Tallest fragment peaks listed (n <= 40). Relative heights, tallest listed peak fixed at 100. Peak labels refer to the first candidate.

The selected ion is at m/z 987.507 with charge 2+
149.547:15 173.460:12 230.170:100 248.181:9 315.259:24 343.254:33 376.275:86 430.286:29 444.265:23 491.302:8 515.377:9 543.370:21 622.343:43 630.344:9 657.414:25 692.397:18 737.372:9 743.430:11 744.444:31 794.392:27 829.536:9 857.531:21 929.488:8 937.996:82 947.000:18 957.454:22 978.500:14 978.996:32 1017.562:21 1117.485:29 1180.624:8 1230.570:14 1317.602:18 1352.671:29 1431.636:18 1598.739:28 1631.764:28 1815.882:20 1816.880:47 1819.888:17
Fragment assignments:
y1 +K[TMT6plex]: 376.28
y2 +D: 491.30
y3 +M: 622.34
y4 +D: 737.37
y5 +G: 794.39
y6 +Y: 957.45
y7 +C[Carbamidomethyl]: 1117.49
y8 +L: 1230.57
y9 +S: 1317.60
y10 +N: 1431.64
y12 +SL: 1631.76
b1 +[TMT6plex]-I: 343.25
b2 +S: 430.29
b3 +L: 543.37
b4 +N: 657.41
b5 +S: 744.44
b6 +L: 857.53
b7 +C[Carbamidomethyl]: 1017.56
b8 +Y: 1180.62
b10 +GD: 1352.67
b12 +MD: 1598.74
a1: 315.26
a3: 515.38
a6: 829.54
p-H2O 2+: 978.50
p-NH3 2+: 979.00
cleaved tag: 230.17
Peptide call: [TMT6plex]-ISLNSLC[Carbamidomethyl]YGDMDK[TMT6plex]
Posterior probability: 99%
Chemical formula: C79[13C]8H142N18[15N]2O27S2
Calculated monoisotopic mass: 1973.0004 Da
Share of listed intensity explained: 72%
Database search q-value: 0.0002
Source protein: Copine-3 (CPNE3, O75131)
Organism: Homo sapiens
Observed mass: 1972.999 Da
Stretches of unproven order: none

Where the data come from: Source species: Homo sapiens. The sample was digested using trypsin. Instrument used: Orbitrap Fusion. Fragmentation used: HCD.